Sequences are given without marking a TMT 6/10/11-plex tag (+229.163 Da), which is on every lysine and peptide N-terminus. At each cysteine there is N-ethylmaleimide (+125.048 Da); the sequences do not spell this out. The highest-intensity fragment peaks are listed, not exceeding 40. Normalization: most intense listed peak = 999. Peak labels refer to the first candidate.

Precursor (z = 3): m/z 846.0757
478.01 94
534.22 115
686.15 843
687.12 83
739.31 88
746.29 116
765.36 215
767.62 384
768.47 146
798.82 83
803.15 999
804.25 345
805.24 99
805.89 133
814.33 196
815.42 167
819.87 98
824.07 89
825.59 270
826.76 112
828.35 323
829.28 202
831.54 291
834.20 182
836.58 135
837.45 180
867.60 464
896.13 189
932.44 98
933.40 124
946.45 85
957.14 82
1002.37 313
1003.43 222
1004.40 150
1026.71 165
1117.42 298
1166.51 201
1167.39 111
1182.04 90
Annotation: [(803.15, "b_13(2+) or y_7"), (686.15, "b_11(2+)"), (867.60, "b_14(2+)"), (767.62, "b_12(2+)"), (1002.37, "b_17(2+)"), (1117.42, "b_19(2+)"), (1166.51, "y_10"), (896.13, "b_15(2+)"), (1026.71, "y_19(2+)"), (836.58, "b_6-NH3"), (746.29, "y_6"), (534.22, "y_4"), (1167.39, "y_10 M+1"), (932.44, "y_8"), (478.01, "b_7(2+)"), (1182.04, "b_20(2+)")]
Proposed peptide: RVPPSSTATEDYAEGPDTEER
Est. probability: 0.99
Calculated monoisotopic mass: 2535.1928 Da
Precursor mass error: +4.9 ppm
Backbone bonds with an ion: 10 of 20
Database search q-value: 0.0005
Organism: Mus musculus
Residues whose order the peaks leave open: R1-V2, P3-T7, A8-D11, P16-D17, T18-E19

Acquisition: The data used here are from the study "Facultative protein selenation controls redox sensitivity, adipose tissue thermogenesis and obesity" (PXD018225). The sample material stems from Mus musculus. Peptides were produced with trypsin as the protease. How were the spectra acquired? On LTQ Orbitrap Velos, using CID. MS2 resolution: low (0.5 m/z tolerance).